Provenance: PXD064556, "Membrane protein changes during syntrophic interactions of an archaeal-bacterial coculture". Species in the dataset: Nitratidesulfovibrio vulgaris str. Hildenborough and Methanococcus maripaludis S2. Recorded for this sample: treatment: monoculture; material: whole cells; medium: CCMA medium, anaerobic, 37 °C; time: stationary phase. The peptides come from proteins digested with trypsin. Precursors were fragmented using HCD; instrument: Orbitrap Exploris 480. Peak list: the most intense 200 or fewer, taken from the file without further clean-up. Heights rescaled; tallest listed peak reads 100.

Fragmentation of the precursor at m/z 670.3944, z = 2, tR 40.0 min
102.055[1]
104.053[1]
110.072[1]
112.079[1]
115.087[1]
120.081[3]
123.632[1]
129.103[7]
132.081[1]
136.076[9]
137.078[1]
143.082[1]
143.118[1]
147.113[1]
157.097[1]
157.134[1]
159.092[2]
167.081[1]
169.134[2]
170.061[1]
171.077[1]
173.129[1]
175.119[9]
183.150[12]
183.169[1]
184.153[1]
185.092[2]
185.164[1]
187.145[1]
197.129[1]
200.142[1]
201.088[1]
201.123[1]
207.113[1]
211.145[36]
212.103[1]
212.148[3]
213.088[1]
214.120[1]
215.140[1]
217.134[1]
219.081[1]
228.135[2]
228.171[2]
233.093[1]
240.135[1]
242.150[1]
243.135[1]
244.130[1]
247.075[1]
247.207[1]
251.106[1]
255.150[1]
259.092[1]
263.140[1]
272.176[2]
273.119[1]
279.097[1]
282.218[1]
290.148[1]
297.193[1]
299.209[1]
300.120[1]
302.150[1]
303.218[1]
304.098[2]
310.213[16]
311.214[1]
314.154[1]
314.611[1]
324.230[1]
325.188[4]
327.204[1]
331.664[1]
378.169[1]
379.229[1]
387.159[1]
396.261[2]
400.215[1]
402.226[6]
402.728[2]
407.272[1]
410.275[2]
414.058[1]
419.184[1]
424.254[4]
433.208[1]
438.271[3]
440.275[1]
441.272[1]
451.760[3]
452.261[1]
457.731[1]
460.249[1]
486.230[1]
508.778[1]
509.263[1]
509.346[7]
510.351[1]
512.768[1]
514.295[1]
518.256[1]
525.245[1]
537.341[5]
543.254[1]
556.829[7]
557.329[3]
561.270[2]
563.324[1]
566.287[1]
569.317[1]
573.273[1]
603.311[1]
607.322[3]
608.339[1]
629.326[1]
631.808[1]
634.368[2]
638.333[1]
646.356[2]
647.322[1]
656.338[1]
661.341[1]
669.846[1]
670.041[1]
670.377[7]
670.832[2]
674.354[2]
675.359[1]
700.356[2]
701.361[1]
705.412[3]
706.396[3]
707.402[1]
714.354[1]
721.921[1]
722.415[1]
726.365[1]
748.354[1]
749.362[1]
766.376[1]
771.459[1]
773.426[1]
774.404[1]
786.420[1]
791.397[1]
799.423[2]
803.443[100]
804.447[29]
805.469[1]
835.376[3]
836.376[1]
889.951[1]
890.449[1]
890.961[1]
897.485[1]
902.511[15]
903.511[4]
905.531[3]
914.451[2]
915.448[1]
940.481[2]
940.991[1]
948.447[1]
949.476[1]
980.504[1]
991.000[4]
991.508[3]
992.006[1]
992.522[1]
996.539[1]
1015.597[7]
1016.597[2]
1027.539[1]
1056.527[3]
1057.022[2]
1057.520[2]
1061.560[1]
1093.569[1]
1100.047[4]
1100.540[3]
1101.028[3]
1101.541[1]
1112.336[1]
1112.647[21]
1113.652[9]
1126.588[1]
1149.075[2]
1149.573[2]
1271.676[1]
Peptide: GGIPLVPVFAVDR, 99%
Chemical formula: C63H102N16O16
Calculated monoisotopic mass: 1338.7660 Da
Error: +6.2 ppm
Explained intensity: 64%
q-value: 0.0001
Protein: Rhodopsin-like GPCR superfamily:Beta-lactamase-like (MMP0431, Q6M041)
Explained peaks: 120.081: imm F, 169.134: internal VP-CO, 175.119: y1, 183.150: internal IP-CO, 184.153: internal IP-CO M+1, 197.129: internal VP, 200.142: a3, 211.145: internal IP, 212.148: internal IP M+1, 228.135: b3, 273.119: y2-NH3, 290.148: y2, 297.193: a4, 310.213: internal PLV, 311.214: internal PLV M+1, 324.230: internal IPL, 325.188: b4, 402.226: y7^2, 402.728: y7^2 M+1, 410.275: a5, 433.208: internal FAVD, 438.271: b5, 451.760: y8^2, 452.261: y8^2 M+1, 460.249: y4, 509.346: a6, 510.351: a6 M+1, 537.341: b6, 556.829: y10^2, 557.329: y10^2 M+1, 607.322: y5, 706.396: y6, 707.402: y6 M+1, 786.420: y7-NH3, 803.443: y7, 804.447: y7 M+1, 902.511: y8, 903.511: y8 M+1, 1015.597: y9, 1016.597: y9 M+1, 1112.647: y10, 1113.652: y10 M+1